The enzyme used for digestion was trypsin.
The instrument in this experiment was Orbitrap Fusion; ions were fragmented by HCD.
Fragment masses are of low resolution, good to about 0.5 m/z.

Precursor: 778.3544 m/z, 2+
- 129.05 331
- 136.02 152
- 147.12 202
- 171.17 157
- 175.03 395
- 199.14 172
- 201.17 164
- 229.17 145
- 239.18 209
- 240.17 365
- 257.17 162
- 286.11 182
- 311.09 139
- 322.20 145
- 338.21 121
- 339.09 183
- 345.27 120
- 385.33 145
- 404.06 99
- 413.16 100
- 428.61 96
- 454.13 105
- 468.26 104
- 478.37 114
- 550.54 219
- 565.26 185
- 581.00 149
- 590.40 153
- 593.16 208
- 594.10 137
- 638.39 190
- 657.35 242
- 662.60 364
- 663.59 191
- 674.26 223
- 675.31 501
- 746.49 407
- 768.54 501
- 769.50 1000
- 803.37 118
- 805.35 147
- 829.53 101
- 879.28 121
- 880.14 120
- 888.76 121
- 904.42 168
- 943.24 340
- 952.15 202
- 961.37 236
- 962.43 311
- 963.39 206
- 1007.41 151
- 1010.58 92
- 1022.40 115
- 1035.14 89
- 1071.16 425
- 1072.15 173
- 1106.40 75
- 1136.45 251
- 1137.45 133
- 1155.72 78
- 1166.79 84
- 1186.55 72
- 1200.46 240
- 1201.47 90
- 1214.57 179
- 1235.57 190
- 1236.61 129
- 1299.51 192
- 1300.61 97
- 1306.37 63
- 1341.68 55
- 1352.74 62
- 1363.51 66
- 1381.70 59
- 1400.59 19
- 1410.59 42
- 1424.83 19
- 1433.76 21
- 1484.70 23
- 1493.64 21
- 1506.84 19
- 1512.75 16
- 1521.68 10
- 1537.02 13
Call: QQVEGASAM(ox)GQMFR (prob. 99%)
Modifications: oxidation on M9
Elemental formula: C63H102N20O22S2
Matched intensity: 26%
Backbone bonds with an ion: 6 of 13
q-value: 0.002
Precursor neutral mass: 1554.694 Da
Order taken from the database: E4-A6, A8-M12
Fragment annotation:
- y1, 175.03
- a2, 229.17
- b2-17, 240.17
- b2, 257.17
- y2, 322.20
- b3-17, 339.09
- y7(2+), 428.61
- b4-17, 468.26
- precursor-18(2+), 769.50
- y8, 943.24
- y11, 1200.46
- y11 13C, 1201.47
- y12, 1299.51
- y12 13C, 1300.61
- b13-18, 1363.51
- b13, 1381.70
- y13-17, 1410.59